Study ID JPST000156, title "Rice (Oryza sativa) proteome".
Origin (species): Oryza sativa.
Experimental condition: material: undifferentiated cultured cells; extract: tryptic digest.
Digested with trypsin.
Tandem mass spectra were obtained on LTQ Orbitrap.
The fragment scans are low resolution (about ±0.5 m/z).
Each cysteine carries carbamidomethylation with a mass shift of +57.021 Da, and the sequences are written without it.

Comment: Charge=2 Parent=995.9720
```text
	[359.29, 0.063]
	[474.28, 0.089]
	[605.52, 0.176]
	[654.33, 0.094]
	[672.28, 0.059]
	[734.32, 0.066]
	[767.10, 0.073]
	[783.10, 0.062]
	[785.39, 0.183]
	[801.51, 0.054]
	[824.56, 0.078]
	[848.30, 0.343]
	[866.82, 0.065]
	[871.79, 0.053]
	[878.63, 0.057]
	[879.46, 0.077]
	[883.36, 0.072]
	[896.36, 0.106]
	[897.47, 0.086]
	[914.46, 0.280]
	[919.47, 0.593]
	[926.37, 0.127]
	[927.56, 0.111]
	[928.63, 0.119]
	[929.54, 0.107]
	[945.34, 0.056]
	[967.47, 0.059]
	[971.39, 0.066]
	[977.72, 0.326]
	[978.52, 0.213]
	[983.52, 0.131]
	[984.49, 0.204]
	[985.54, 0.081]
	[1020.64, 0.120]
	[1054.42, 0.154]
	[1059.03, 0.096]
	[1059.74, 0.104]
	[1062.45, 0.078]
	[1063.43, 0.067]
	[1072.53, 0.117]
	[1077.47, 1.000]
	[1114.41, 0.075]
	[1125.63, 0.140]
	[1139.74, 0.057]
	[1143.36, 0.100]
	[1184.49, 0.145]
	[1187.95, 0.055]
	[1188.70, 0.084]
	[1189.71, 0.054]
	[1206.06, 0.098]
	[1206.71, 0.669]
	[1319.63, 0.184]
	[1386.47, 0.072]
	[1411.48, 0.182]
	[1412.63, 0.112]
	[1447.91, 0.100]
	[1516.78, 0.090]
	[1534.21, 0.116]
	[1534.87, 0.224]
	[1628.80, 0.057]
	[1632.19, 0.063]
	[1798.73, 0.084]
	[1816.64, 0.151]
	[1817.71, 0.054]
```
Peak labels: 359.29: y_3 +ALR; 474.28: y_4 +D; 605.52: y_5 +M; 734.32: y_6 +E; 848.30: y_7 +N; 919.47: y_8 +A; 1020.64: y_9 +T; 1077.47: y_10 +G; 1206.71: y_11 +E; 1319.63: y_12 +L; 1447.91: y_13 +Q; 1534.87: y_14 +S; 824.56: y_15(2+) +I; 672.28: b_6; 785.39: b_7 +L; 914.46: b_8 +E; 971.39: b_9 +G; 1072.53: b_10 +T; 1143.36: b_11 +A; 1386.47: b_13 +NE; 1816.64: b_17; 1516.78: y_14-18; 654.33: b_6-18; 896.36: b_8-18; 1054.42: b_10-18; 1125.63: b_11-18; 1798.73: b_17-18; 1817.71: b_17 iso1
Proposed peptide: IDDISQLEGTANEMDALR - 99%
Modified residues: none; Chemical formula: C81H135N23O33S; Theoretical neutral mass: 1989.9313 Da; Intensity explained: 60%; Bond coverage: 14 of 17; Residues whose order the peaks leave open: I1-D3, A16-L17